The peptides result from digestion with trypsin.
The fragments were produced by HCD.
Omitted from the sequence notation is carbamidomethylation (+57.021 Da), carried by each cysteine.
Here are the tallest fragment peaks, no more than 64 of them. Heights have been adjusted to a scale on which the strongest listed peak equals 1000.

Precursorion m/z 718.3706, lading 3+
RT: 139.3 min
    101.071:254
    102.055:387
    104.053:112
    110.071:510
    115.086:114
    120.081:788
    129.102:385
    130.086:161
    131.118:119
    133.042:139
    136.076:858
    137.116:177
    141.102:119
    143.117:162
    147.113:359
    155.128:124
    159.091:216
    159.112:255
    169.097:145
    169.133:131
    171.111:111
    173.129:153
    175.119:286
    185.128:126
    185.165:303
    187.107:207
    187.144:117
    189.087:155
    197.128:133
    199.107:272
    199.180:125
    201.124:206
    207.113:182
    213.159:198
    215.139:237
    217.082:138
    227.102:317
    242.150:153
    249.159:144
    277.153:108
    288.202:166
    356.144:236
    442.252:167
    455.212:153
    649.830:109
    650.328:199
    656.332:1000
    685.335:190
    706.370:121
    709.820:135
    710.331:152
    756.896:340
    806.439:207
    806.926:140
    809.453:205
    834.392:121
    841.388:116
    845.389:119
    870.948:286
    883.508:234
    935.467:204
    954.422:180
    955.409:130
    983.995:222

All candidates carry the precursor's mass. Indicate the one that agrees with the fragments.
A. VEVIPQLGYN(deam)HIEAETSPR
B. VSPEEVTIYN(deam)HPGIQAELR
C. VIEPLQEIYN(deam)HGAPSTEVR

B - VSPEEVTIYN(deam)HPGIQAELR. b and y ions matched in the spectrum: 1 for A, 10 for B and 3 for C.

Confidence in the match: 98%
Fragment annotation: 175.119 (y1), 288.202 (y2), 442.252 (y8^2), 649.830 (y11^2), 706.370 (y12^2), 756.896 (y13^2), 870.948 (y15^2), 935.467 (y16^2), 983.995 (y17^2), 656.332 (y17^3), 187.107 (b2), 169.097 (b2-H2O), 159.112 (a2), 356.144 (int PEE), 455.212 (int PEEV), 101.071 (imm. Q), 102.055 (imm. E), 110.071 (imm. H), 136.076 (imm. Y)